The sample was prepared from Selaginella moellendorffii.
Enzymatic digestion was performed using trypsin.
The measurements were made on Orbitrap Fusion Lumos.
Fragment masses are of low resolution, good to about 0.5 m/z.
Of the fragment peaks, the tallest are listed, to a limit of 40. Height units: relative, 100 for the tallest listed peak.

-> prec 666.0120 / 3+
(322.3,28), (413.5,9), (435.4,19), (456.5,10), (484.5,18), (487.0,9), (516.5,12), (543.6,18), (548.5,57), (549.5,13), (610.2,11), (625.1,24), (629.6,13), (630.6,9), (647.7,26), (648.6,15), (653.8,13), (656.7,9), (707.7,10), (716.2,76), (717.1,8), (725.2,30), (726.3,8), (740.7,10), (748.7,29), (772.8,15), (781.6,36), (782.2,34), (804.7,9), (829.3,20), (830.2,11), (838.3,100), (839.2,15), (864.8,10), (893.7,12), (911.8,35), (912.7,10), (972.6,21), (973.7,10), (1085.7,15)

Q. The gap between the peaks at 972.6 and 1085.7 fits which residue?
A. The gap equals 113.1 and corresponds to leucine or isoleucine (L/I), which has a residue mass of 113.1.

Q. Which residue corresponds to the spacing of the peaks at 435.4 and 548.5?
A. The two peaks differ by 113.1; this matches leucine or isoleucine (L/I), residue mass 113.1.

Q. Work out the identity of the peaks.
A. 322.3 (y2), 435.4 (y3), 548.5 (y4), 647.7 (y5), 748.7 (y6), 456.5 (y7++), 972.6 (b8), 487.0 (b8++), 1085.7 (b9), 543.6 (b9++), 625.1 (b10++), 725.2 (b12++), 781.6 (b13++), 838.3 (b14++), 629.6 (y5-H2O), 893.7 (y7-H2O), 864.8 (y14-H2O++), 716.2 (b12-H2O++), 772.8 (b13-H2O++), 829.3 (b14-H2O++), 911.8 (y7 or b15++), 549.5 (y4 M+1), 973.7 (b8 M+1)

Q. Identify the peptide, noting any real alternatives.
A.
1. LHEDNEYALYTVILFR: 99%